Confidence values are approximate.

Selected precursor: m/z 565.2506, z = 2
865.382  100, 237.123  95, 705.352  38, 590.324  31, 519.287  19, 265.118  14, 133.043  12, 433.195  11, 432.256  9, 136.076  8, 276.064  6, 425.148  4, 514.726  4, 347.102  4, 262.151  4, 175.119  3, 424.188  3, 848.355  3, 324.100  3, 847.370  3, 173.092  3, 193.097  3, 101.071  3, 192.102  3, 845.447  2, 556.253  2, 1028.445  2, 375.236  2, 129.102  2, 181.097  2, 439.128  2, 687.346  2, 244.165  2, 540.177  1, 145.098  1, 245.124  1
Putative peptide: TYC[Carbamidomethyl]DASGLSR
Estimated confidence: 0.99
Close rivals: nothing close
Modifications: carbamidomethylation on C3
Molecular formula: C45H72N14O18S
Precursor error: -0.3 ppm
Measured neutral mass: 1128.487 Da
Marked peaks:
865.382 y_8
237.123 a_2
705.352 y_7
590.324 y_6
519.287 y_5
265.118 b_2
133.043 immonium C(cam)
433.195 y_8^2
432.256 y_4
136.076 immonium Y
276.064 C[Carbamidomethyl]D internal
425.148 b_3
514.726 y_9^2
347.102 C[Carbamidomethyl]DA internal
262.151 y_2
175.119 y_1
424.188 y_8-H2O^2
848.355 y_8-NH3
324.100 YC[Carbamidomethyl] internal
847.370 y_8-H2O
1028.445 y_9
375.236 y_3
439.128 YC[Carbamidomethyl]D internal
687.346 y_7-H2O
540.177 b_4
245.124 y_2-NH3

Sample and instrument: Conditions of this sample: run type: standard; material: synthetic tryptic peptide pool. Acquired on Orbitrap Fusion ETD with HCD. The peptides are synthetic standards.